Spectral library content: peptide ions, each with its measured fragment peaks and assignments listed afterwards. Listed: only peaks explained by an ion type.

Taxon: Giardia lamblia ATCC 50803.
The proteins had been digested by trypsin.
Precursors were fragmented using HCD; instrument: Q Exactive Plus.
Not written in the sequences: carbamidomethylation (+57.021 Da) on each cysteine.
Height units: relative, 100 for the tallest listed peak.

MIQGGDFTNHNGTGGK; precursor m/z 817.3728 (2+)
129.103; 15% [y1-H2O]
147.113; 12% [y1]
186.087; 18% [internal QG]
204.135; 8% [y2]
217.137; 100% [a2]
245.132; 24% [b2]
261.156; 22% [y3]
373.189; 15% [b3]
419.227; 12% [y5]
533.268; 17% [y6]
631.279; 12% [y13++]
670.328; 16% [y7]
678.283; 13% [b13-H2O++]
686.304; 21% [y14-H2O++]
686.801; 63% [y14-NH3++]
695.308; 24% [y14++]
751.851; 12% [y15++]
784.371; 11% [y8]
808.859; 11% [precursor-NH3++]
885.420; 14% [y9]
1032.492; 21% [y10]
1147.508; 10% [y11]
1204.539; 10% [y12]
1244.531; 16% [y13-NH3]
1261.555; 49% [y13]
1355.565; 7% [b13-H2O]
1372.587; 23% [y14-NH3]
1389.624; 12% [y14]
ID confidence: firm, 99%